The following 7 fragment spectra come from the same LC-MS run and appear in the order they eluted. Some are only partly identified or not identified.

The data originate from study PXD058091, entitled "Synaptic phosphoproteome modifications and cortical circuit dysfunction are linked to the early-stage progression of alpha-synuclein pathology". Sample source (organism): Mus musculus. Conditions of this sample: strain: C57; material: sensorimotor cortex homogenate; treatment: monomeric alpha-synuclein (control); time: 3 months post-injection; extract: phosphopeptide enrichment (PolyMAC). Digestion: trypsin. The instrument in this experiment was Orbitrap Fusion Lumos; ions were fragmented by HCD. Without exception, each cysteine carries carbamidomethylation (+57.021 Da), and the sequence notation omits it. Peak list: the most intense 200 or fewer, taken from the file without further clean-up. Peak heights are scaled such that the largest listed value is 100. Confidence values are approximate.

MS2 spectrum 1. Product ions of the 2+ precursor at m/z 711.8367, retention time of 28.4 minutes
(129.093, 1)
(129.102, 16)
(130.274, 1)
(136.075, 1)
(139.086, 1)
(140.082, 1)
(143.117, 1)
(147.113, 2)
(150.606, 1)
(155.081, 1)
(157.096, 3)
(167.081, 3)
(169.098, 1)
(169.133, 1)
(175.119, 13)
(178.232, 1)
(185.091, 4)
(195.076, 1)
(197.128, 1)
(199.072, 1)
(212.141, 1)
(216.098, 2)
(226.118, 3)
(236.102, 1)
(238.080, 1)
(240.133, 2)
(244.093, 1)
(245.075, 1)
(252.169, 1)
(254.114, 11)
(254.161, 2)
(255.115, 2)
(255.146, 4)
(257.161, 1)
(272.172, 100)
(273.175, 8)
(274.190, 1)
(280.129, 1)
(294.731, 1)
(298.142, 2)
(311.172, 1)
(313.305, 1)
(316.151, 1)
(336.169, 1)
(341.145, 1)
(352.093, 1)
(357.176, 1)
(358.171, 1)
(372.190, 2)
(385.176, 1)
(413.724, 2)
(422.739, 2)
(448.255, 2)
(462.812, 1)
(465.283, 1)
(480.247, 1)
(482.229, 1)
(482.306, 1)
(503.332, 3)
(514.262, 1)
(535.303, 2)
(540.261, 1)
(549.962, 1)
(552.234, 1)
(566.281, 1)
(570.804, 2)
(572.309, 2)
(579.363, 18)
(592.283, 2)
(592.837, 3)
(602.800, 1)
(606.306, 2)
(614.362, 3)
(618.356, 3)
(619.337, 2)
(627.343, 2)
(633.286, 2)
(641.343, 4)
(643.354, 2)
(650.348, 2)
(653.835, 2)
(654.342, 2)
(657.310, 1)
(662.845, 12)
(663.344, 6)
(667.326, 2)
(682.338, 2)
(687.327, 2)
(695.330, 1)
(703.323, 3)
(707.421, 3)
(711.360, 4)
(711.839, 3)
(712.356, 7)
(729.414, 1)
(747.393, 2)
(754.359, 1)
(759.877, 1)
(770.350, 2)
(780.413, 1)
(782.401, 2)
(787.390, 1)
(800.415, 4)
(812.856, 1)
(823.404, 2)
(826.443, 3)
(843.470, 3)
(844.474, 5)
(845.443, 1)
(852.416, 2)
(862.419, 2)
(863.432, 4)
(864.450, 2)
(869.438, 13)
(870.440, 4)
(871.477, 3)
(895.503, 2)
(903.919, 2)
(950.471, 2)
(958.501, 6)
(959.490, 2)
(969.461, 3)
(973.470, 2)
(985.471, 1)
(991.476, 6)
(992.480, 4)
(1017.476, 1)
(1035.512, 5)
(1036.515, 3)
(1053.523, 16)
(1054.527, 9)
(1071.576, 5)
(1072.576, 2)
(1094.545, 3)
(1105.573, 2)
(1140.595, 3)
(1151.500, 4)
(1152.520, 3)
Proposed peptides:
* SPS(ph)IDSIQKDPR [strong]
* S(ph)PSIDSIQKDPR [very weak]
The peaks do not settle the modification site.
Explained peaks for the leading candidate: 175.119 y(1), 272.172 y(2), 643.354 y(5), 843.470 y(7), 958.501 y(8), 1071.576 y(9), 185.091 b(2), 352.093 b(3), 1151.500 b(10), 254.161 y(2)-H2O, 255.146 y(2)-NH3, 826.443 y(7)-NH3, 413.724 y(7)-NH3^2, 1140.595 y(10)-H3PO4, 570.804 y(10)-H3PO4^2, 619.337 y(11)-H3PO4^2, 167.081 b(2)-H2O, 254.114 b(3)-H3PO4, 482.229 b(5)-H3PO4, 682.338 b(7)-H3PO4, 1053.523 b(10)-H3PO4, 157.096 a(2), 662.845 p-H3PO4^2, 703.323 p-NH3^2, 711.839 p^2, 257.161 QK internal, 298.142 IDS-H2O internal, 316.151 IDS internal, 372.190 QKD internal, 255.115 b(3)-H3PO4 isotope, 273.175 y(2) isotope, 663.344 p-H3PO4^2 isotope, 1054.527 b(10)-H3PO4 isotope, 1072.576 y(9) isotope

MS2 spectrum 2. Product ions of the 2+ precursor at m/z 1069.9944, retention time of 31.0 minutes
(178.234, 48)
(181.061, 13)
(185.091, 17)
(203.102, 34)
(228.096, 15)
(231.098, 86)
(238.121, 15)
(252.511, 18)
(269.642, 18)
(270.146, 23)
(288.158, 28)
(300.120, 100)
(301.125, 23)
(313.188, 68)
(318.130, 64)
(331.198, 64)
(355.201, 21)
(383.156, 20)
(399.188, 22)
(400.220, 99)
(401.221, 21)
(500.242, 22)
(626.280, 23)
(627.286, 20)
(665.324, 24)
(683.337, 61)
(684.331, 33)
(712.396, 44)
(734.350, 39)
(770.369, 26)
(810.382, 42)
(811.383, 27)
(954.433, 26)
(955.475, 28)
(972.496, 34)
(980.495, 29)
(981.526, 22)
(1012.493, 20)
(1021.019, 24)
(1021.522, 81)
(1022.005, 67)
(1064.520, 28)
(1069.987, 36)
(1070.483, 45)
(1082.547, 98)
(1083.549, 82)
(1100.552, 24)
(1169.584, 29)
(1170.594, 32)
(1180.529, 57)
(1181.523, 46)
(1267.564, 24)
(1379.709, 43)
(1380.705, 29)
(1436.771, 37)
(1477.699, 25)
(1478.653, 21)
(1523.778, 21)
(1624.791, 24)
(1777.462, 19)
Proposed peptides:
* TESVTSGPLSPEGSPSKS(ph)PSK [strong]
* TESVTSGPLSPEGSPSKSPS(ph)K [very weak]
The peaks do not settle the modification site.
Explained peaks for the leading candidate: 331.198 y(3), 810.382 y(7), 954.433 y(9), 1180.529 y(11), 1267.564 y(12), 1477.699 y(14), 231.098 b(2), 318.130 b(3), 313.188 y(3)-H2O, 400.220 y(4)-H3PO4, 712.396 y(7)-H3PO4, 1082.547 y(11)-H3PO4, 1169.584 y(12)-H3PO4, 1379.709 y(14)-H3PO4, 1523.778 y(16)-H3PO4, 300.120 b(3)-H2O, 399.188 b(4)-H2O, 500.242 b(5)-H2O, 1624.791 b(17)-NH3, 203.102 a(2), 1021.019 p-H3PO4^2, 185.091 SP internal, 270.146 SVT-H2O internal, 288.158 SVT internal, 355.201 SGPL internal, 301.125 b(3)-H2O isotope, 401.221 y(4)-H3PO4 isotope, 811.383 y(7) isotope, 1083.549 y(11)-H3PO4 isotope, 1170.594 y(12)-H3PO4 isotope, 1181.523 y(11) isotope, 1380.705 y(14)-H3PO4 isotope

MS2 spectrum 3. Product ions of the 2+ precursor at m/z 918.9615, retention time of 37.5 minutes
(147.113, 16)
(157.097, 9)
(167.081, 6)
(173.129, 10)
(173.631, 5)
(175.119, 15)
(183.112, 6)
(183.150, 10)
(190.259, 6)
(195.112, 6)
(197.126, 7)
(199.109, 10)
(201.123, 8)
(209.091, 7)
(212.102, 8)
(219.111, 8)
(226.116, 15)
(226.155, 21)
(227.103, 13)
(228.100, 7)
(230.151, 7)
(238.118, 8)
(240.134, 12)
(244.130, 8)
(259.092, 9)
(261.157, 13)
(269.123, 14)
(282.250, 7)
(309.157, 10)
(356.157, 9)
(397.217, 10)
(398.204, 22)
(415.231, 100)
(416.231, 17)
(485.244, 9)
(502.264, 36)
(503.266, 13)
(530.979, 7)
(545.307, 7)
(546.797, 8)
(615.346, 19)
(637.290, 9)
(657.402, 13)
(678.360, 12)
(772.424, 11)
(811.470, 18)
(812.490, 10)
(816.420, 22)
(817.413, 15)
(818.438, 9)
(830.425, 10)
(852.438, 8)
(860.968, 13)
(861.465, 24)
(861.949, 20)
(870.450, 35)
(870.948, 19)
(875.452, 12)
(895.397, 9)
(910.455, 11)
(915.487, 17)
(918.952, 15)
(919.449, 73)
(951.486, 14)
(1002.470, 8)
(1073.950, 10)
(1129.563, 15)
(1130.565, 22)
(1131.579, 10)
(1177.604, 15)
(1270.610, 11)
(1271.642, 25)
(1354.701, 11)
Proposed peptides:
* VGASTKLDSS(ph)PVLSPGNK [weak]
* VGASTKLDS(ph)SPVLSPGNK [very weak]
The peaks do not settle the modification site.
Explained peaks for the leading candidate: 147.113 y(1), 261.157 y(2), 415.231 y(4), 502.264 y(5), 615.346 y(6), 811.470 y(8), 157.097 b(2), 657.402 b(7), 772.424 b(8), 244.130 y(2)-NH3, 485.244 y(5)-NH3, 398.204 b(5)-H2O, 910.455 p-NH3^2, 269.123 PGN internal, 356.157 SPGN internal, 416.231 y(4) isotope, 503.266 y(5) isotope

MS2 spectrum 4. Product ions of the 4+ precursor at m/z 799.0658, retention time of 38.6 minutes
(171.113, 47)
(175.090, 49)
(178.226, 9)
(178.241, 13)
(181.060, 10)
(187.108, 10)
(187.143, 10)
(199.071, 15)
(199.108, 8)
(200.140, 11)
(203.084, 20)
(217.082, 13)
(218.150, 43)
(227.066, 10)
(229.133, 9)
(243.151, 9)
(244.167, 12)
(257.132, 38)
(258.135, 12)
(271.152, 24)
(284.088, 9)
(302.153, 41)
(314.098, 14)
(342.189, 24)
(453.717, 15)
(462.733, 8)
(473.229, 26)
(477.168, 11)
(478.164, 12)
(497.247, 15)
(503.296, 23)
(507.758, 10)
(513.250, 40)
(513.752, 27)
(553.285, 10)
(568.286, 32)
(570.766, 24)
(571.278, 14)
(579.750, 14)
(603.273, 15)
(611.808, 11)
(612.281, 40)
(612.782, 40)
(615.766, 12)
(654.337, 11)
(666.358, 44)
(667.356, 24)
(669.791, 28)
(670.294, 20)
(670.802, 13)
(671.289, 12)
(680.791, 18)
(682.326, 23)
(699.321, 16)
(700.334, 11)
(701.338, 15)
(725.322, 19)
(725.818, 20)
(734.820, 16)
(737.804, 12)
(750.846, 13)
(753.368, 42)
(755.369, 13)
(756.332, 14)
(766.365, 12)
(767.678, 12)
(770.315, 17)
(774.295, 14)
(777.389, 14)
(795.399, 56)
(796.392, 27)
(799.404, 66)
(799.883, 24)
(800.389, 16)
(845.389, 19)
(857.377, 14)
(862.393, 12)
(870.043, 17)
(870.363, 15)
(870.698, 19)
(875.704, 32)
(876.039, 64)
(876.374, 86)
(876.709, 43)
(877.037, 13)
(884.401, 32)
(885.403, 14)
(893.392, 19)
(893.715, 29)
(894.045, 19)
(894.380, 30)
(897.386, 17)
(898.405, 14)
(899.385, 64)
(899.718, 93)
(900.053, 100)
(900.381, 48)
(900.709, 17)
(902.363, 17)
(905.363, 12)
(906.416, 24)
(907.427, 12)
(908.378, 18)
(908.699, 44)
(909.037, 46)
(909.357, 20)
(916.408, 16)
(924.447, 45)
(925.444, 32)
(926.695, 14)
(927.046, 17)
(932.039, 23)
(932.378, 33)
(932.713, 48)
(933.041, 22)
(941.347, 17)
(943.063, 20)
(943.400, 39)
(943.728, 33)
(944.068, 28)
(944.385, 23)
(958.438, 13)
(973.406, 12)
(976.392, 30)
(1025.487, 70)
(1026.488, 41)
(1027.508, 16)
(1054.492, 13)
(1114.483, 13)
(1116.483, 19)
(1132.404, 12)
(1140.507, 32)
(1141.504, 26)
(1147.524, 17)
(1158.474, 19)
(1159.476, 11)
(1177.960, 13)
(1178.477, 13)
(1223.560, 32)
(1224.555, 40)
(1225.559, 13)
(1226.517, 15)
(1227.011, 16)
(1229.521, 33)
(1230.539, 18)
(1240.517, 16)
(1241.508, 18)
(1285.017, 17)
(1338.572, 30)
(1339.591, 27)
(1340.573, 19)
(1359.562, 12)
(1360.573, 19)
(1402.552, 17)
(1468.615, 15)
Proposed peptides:
* GLMAGGRPEGQYS(ph)EDEDT(ph)DTEEYREAK [moderate]
* GLMAGGRPEGQY(ph)SEDEDT(ph)DTEEYREAK [very weak]
The peaks do not settle the modification site.
Explained peaks for the leading candidate: 218.150 y(2), 503.296 y(4), 666.358 y(5), 795.399 y(6), 924.447 y(7), 462.733 y(7)^2, 1025.487 y(8), 513.250 y(8)^2, 1140.507 y(9), 570.766 y(9)^2, 171.113 b(2), 302.153 b(3), 1054.492 b(11), 200.140 y(2)-H2O, 777.389 y(6)-H2O, 906.416 y(7)-H2O, 453.717 y(7)-H2O^2, 1223.560 y(10)-H3PO4, 612.281 y(10)-H3PO4^2, 1338.572 y(11)-H3PO4, 669.791 y(11)-H3PO4^2, 774.295 y(12)-H2O^2, 271.152 GGR internal, 342.189 AGGR internal, 513.752 y(8)^2 isotope, 612.782 y(10)-H3PO4^2 isotope, 667.356 y(5) isotope, 670.294 y(11)-H3PO4^2 isotope, 670.802 y(11)-H3PO4^2 2nd isotope, 907.427 y(7)-H2O isotope, 925.444 y(7) isotope, 1026.488 y(8) isotope, 1141.504 y(9) isotope, 1224.555 y(10)-H3PO4 isotope, 1225.559 y(10)-H3PO4 2nd isotope

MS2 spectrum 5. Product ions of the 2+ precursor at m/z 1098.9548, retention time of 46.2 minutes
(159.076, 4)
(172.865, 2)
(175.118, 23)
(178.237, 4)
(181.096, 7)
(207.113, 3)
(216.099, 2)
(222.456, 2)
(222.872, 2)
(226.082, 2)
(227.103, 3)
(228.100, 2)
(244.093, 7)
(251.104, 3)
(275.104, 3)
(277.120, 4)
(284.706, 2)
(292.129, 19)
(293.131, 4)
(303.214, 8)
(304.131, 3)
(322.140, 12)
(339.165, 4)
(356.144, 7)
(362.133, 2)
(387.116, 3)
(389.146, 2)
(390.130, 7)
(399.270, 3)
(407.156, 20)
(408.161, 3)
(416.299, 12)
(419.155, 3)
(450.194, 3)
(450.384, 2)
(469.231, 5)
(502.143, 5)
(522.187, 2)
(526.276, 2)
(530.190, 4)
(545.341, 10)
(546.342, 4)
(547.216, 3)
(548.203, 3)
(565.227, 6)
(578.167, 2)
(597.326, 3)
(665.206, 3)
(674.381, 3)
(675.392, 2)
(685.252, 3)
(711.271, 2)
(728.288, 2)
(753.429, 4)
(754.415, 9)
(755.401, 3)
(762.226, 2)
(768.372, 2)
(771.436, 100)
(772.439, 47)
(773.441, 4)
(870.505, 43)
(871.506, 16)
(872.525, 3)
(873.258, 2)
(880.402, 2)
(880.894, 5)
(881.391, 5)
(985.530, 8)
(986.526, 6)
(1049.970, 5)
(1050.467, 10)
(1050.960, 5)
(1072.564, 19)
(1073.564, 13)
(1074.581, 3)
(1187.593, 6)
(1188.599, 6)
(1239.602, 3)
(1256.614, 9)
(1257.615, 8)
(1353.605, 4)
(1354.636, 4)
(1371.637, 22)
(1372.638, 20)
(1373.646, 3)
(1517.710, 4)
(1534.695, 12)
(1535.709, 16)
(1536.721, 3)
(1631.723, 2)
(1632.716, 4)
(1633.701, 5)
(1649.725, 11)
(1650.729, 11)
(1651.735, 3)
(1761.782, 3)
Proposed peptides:
* SAYQDYDS(ph)DSDVPEELKR [very strong]
Explained peaks: 175.118 y(1), 303.214 y(2), 416.299 y(3), 545.341 y(4), 674.381 y(5), 771.436 y(6), 870.505 y(7), 985.530 y(8), 1072.564 y(9), 1187.593 y(10), 159.076 b(2), 322.140 b(3), 450.194 b(4), 565.227 b(5), 728.288 b(6), 399.270 y(3)-NH3, 753.429 y(6)-H2O, 754.415 y(6)-NH3, 1256.614 y(11)-H3PO4, 1371.637 y(12)-H3PO4, 1534.695 y(13)-H3PO4, 1649.725 y(14)-H3PO4, 304.131 b(3)-H2O, 547.216 b(5)-H2O, 548.203 b(5)-NH3, 1049.970 p-H3PO4^2, 216.099 QD-CO internal, 227.103 PE internal, 244.093 QD internal, 292.129 YQ internal, 356.144 PEE internal, 407.156 YQD internal, 469.231 PEEL internal, 597.326 PEELK internal, 293.131 YQ internal isotope, 408.161 YQD internal isotope, 546.342 y(4) isotope, 772.439 y(6) isotope, 773.441 y(6) 2nd isotope, 871.506 y(7) isotope, 986.526 y(8) isotope, 1050.467 p-H3PO4^2 isotope, 1050.960 p-H3PO4^2 2nd isotope, 1073.564 y(9) isotope, 1188.599 y(10) isotope, 1257.615 y(11)-H3PO4 isotope, 1372.638 y(12)-H3PO4 isotope, 1373.646 y(12)-H3PO4 2nd isotope, 1535.709 y(13)-H3PO4 isotope, 1536.721 y(13)-H3PO4 2nd isotope, 1650.729 y(14)-H3PO4 isotope, 1651.735 y(14)-H3PO4 2nd isotope

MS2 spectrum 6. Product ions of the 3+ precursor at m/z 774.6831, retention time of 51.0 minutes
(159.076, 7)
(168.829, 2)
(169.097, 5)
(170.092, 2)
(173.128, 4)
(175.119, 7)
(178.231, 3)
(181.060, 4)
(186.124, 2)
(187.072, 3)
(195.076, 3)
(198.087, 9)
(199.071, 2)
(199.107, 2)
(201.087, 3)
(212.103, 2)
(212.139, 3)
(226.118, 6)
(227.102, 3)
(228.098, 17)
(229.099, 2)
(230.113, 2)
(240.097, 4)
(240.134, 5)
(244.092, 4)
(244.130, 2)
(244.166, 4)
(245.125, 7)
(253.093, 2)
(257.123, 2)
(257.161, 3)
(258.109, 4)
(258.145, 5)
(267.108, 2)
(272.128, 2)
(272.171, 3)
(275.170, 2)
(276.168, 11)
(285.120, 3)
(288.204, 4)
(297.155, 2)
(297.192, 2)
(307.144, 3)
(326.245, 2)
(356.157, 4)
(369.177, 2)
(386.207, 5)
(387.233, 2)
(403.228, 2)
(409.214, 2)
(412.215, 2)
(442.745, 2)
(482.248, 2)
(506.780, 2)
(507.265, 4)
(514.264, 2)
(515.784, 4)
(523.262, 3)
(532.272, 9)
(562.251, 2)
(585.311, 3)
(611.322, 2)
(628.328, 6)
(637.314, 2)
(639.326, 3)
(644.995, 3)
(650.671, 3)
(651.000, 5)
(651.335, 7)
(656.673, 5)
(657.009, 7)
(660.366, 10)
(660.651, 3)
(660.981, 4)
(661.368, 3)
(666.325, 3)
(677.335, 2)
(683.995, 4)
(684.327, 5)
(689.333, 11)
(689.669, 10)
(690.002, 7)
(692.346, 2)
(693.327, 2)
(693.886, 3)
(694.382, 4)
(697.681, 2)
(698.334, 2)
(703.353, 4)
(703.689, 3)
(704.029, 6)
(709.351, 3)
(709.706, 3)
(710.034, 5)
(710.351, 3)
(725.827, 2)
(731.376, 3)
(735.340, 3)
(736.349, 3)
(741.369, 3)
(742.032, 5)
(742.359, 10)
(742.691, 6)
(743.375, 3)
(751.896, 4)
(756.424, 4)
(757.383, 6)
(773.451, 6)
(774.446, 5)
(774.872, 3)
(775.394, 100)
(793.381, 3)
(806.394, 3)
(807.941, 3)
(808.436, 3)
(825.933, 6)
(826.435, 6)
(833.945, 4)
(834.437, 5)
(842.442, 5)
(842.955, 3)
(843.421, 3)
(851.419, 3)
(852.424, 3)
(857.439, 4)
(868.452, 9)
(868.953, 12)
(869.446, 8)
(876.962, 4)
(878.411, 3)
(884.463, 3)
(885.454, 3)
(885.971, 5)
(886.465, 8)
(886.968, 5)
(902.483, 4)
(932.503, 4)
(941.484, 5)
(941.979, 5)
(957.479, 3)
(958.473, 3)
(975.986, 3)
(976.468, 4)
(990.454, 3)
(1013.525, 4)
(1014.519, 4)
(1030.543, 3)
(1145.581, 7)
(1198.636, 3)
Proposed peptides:
* SAS(ph)QSS(ph)LDKLDQELKEQQK [moderate]
* SAS(ph)QS(ph)SLDKLDQELKEQQK [very weak]
* S(ph)ASQSS(ph)LDKLDQELKEQQK [very weak]
The peaks do not settle the modification site.
Explained peaks for the leading candidate: 275.170 y(2), 403.228 y(3), 532.272 y(4), 660.366 y(5), 387.233 y(6)^2, 902.483 y(7), 1030.543 y(8), 515.784 y(8)^2, 1145.581 y(9), 693.886 y(11)^2, 807.941 y(13)^2, 666.325 y(16)^3, 159.076 b(2), 257.161 y(2)-H2O, 258.145 y(2)-NH3, 386.207 y(3)-NH3, 514.264 y(4)-H2O, 756.424 y(6)-NH3, 885.454 y(7)-NH3, 442.745 y(7)-H2O^2, 1013.525 y(8)-NH3, 506.780 y(8)-H2O^2, 507.265 y(8)-NH3^2, 842.442 y(14)-H3PO4^2, 885.971 y(15)-H3PO4^2, 990.454 y(16)-NH3^2, 228.098 b(3)-H3PO4, 356.157 b(4)-H3PO4, 742.032 p-H3PO4^3, 229.099 b(3)-H3PO4 isotope, 661.368 y(5) isotope, 694.382 y(11)^2 isotope, 808.436 y(13)^2 isotope, 886.465 y(15)-H3PO4^2 isotope, 886.968 y(15)-H3PO4^2 2nd isotope

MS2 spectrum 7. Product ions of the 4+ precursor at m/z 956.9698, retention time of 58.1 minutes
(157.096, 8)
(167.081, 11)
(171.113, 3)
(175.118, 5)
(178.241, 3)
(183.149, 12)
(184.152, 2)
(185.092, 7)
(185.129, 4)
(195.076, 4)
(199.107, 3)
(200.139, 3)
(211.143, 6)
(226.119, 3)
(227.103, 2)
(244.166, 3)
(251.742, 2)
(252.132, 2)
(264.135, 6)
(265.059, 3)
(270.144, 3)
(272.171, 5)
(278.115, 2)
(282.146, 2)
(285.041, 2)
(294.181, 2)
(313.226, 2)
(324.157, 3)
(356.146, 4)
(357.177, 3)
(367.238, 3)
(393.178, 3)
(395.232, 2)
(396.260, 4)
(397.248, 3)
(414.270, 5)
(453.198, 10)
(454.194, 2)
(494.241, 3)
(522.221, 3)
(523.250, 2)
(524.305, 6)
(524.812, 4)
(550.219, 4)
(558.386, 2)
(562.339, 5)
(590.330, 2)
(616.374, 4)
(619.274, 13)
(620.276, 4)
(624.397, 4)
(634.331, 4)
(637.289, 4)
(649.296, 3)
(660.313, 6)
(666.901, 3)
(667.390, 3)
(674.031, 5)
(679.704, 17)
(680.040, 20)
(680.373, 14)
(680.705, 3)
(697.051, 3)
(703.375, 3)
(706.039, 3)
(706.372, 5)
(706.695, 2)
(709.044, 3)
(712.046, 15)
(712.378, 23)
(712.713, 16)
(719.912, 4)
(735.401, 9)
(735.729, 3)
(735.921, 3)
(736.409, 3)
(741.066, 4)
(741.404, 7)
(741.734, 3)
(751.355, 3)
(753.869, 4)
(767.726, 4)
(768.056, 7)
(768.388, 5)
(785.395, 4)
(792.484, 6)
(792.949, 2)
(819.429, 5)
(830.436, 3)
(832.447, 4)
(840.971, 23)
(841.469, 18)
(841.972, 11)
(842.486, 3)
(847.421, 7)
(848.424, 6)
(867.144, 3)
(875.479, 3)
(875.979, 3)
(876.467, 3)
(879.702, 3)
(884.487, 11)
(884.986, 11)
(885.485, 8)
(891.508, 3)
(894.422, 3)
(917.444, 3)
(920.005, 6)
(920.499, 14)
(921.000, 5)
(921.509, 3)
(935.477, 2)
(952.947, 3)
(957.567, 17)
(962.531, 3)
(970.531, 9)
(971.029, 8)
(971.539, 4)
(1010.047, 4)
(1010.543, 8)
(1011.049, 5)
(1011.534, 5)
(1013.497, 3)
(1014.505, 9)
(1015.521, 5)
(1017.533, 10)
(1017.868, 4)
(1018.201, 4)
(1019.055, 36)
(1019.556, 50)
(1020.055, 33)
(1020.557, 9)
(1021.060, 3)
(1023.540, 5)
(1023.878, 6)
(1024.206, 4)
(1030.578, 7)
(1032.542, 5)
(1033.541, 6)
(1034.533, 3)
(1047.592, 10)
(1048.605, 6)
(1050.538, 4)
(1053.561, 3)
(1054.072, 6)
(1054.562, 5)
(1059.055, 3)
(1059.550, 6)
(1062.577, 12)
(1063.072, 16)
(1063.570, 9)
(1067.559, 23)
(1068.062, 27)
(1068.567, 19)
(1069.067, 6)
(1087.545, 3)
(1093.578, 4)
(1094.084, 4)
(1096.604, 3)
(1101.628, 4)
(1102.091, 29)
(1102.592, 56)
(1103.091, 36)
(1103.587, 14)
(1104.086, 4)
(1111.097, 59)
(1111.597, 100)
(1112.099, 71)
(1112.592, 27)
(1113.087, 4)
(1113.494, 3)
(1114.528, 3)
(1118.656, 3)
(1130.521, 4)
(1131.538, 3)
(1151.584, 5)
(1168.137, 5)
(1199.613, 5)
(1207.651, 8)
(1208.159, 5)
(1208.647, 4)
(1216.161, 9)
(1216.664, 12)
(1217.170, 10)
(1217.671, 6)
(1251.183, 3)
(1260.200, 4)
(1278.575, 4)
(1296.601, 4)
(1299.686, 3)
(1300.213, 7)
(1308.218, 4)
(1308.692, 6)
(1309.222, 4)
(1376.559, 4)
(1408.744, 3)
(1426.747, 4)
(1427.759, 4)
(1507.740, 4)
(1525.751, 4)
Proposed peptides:
* IAKTPS(ph)PPEEPS(ph)PLPSPTASPNHTLAPASPAPVRPR [moderate]
* IAKT(ph)PSPPEEPS(ph)PLPSPTASPNHTLAPASPAPVRPR [very weak]
The peaks do not settle the modification site.
Explained peaks for the leading candidate: 175.118 y(1), 272.171 y(2), 624.397 y(5), 792.484 y(7), 1047.592 y(10), 524.305 y(10)^2, 1118.656 y(11), 616.374 y(12)^2, 666.901 y(13)^2, 840.971 y(16)^2, 884.487 y(17)^2, 920.005 y(18)^2, 970.531 y(19)^2, 1019.055 y(20)^2, 679.704 y(20)^3, 1062.577 y(21)^2, 1111.097 y(22)^2, 741.066 y(22)^3, 1216.161 y(24)^2, 1299.686 y(25)^2, 1525.751 y(29)^2, 185.129 b(2), 313.226 b(3), 414.270 b(4), 1130.521 b(10), 1030.578 y(10)-NH3, 1101.628 y(11)-NH3, 832.447 y(16)-NH3^2, 875.479 y(17)-H2O^2, 1010.047 y(20)-H2O^2, 1010.543 y(20)-NH3^2, 1053.561 y(21)-H2O^2, 1054.072 y(21)-NH3^2, 1102.091 y(22)-H2O^2, 1102.592 y(22)-NH3^2, 1207.651 y(24)-NH3^2, 396.260 b(4)-H2O, 397.248 b(4)-NH3, 660.313 b(6)-H2O, 1032.542 b(10)-H3PO4, 1113.494 b(10)-NH3, 1296.601 b(12)-H3PO4, 1376.559 b(12)-H2O, 753.869 b(14)-H3PO4^2, 894.422 b(17)-H3PO4^2, 157.096 PS-CO internal, 167.081 PS-H2O internal, 171.113 TP-CO internal, 183.149 PL-CO internal, 185.092 PS internal, 199.107 TP internal, 200.139 AK internal, 211.143 PL internal, 227.103 PE internal, 252.132 PTA-H2O internal, 264.135 PSP-H2O internal, 265.059 PS(ph) internal, 270.144 PTA internal, 282.146 PSP internal, 324.157 PPE internal, 356.146 PEE internal, 357.177 SPTA internal, 395.232 PLPS internal, 453.198 PPEE internal, 634.331 PNHTLA internal, 184.152 PL-CO internal isotope, 680.040 y(20)^3 isotope, 680.373 y(20)^3 2nd isotope, 680.705 y(20)^3 3rd isotope, 741.404 y(22)^3 isotope, 741.734 y(22)^3 2nd isotope, 841.469 y(16)^2 isotope, 841.972 y(16)^2 2nd isotope, 875.979 y(17)-H2O^2 isotope, 884.986 y(17)^2 isotope, 885.485 y(17)^2 2nd isotope, 971.029 y(19)^2 isotope, 971.539 y(19)^2 2nd isotope, 1011.049 y(20)-NH3^2 isotope, 1019.556 y(20)^2 isotope, 1020.055 y(20)^2 2nd isotope, 1020.557 y(20)^2 3rd isotope, 1033.541 b(10)-H3PO4 isotope, 1048.605 y(10) isotope, 1063.072 y(21)^2 isotope, 1063.570 y(21)^2 2nd isotope, 1103.091 y(22)-NH3^2 isotope, 1103.587 y(22)-NH3^2 2nd isotope, 1104.086 y(22)-NH3^2 3rd isotope, 1111.597 y(22)^2 isotope, 1112.099 y(22)^2 2nd isotope, 1112.592 y(22)^2 3rd isotope, 1208.159 y(24)-NH3^2 isotope, 1216.664 y(24)^2 isotope, 1217.170 y(24)^2 2nd isotope, 1217.671 y(24)^2 3rd isotope